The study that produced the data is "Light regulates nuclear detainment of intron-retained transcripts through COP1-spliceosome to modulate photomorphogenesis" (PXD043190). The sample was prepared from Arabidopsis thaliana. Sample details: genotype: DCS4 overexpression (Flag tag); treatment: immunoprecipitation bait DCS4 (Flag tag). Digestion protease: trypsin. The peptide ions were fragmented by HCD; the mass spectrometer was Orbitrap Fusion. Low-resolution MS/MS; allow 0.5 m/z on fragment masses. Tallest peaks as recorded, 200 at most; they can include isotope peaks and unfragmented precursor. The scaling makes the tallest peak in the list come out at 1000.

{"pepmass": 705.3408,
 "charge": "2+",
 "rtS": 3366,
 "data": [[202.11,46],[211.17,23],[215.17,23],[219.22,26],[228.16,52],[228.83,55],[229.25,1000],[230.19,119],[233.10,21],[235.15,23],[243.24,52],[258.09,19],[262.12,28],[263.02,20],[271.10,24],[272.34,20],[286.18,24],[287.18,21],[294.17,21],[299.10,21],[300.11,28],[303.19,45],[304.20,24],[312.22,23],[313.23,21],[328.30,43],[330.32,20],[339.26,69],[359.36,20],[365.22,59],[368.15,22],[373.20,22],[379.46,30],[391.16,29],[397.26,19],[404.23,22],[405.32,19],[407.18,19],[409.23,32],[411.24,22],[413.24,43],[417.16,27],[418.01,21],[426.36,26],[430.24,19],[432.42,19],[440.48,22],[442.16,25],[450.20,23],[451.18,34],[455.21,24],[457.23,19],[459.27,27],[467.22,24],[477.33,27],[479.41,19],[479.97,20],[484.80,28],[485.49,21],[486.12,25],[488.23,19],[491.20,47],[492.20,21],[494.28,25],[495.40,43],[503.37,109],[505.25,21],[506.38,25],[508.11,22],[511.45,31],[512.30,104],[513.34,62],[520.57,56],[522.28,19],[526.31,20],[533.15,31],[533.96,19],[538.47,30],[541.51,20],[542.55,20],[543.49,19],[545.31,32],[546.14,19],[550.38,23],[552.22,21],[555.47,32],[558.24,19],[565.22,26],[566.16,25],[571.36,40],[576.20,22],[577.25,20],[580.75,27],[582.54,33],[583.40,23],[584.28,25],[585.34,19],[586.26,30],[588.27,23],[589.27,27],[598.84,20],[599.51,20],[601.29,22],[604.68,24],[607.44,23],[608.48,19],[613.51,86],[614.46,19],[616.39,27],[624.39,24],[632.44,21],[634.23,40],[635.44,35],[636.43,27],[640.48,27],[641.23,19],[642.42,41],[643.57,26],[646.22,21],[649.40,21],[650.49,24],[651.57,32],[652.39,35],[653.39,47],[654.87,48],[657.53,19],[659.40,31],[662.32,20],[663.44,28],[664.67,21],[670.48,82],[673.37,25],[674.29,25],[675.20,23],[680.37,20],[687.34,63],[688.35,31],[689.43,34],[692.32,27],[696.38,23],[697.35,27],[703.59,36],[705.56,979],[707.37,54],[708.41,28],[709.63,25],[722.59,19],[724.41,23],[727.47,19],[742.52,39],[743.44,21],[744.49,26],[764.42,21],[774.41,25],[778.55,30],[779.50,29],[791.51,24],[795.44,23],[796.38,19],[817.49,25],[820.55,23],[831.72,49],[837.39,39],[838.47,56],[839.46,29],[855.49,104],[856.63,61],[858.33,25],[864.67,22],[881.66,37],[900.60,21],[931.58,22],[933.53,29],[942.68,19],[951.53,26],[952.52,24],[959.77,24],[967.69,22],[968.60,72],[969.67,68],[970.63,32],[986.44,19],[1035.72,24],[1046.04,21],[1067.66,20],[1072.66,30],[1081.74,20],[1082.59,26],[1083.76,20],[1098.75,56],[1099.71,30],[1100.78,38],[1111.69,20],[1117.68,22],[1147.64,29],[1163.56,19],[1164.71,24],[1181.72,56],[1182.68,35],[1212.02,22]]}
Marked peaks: 229.25 [y2]; 512.30 [b4]; 855.49 [b8]; 670.48 [b6]; 968.60 [b9]; 856.63 [b8 iso1]; 365.22 [b3]; 1181.72 [b11]; 202.11 [b2]; 328.30 [y3]; 1182.68 [b11 iso1]; 555.47 [y5]; 1082.59 [b10]; 494.28 [b4-H2O]; 1083.76 [b10 iso1]
Sequences that fit:
  SNYM[+15.9949]SAGQINVPI (confident)
Elemental formula: C60H96N16O21S
Calculated monoisotopic mass: 1408.6657 Da
Share of listed intensity explained: 22%
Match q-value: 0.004
Peptide ends: one end was not made by the enzyme
Order not fixed by the main ion series: S1-N2, S5-A6, G7-Q8, P12-I13